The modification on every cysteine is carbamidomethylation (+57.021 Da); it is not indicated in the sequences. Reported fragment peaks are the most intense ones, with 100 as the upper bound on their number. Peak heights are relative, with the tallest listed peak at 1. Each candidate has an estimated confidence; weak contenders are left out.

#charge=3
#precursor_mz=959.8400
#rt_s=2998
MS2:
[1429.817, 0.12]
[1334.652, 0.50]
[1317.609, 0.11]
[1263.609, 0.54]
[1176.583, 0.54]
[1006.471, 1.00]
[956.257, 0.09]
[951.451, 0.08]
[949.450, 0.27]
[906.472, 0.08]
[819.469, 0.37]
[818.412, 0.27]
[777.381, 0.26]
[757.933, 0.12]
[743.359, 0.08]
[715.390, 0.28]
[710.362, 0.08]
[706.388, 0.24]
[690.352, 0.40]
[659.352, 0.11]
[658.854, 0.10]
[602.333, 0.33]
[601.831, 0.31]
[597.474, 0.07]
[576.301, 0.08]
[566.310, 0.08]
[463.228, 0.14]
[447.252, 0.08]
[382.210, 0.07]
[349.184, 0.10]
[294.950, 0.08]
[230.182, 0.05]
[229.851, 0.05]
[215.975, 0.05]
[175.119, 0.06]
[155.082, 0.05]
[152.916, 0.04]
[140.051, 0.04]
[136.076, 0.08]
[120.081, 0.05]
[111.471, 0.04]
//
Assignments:
| m/z | ion |
|---|---|
| 175.119 | y1 |
| 349.184 | y3 |
| 463.228 | y4 |
| 566.310 | b11(2+) |
| 576.301 | y5 |
| 601.831 | b12(2+) |
| 602.333 | b12(2+) isotope |
| 690.352 | y6 |
| 706.388 | b7 |
| 715.390 | b15(2+) |
| 818.412 | y7 |
| 819.469 | b8 |
| 949.450 | y8 |
| 1006.471 | y9 |
| 1176.583 | y11 |
| 1263.609 | y12 |
| 1317.609 | y13-NH3 |
| 1334.652 | y13 |
Interpretation: LPLSHSALPSQALGGIASGLGMQNLNSSR with an M+1 precursor
Probability correct: 0.90
Mods: none | Molecular formula: C122H206N38O40S | Calculated monoisotopic mass: 2875.4974 Da | Share of listed intensity explained: 75% | Source protein: Trinucleotide repeat-containing gene 6C protein (TNRC6C, Q9HCJ0) | Position in protein: 1248-1276 | Neutral mass: 2876.498 Da (M+1 peak)

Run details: Sample source (organism): Homo sapiens. Digestion protease: trypsin. Fragmentation mode: HCD.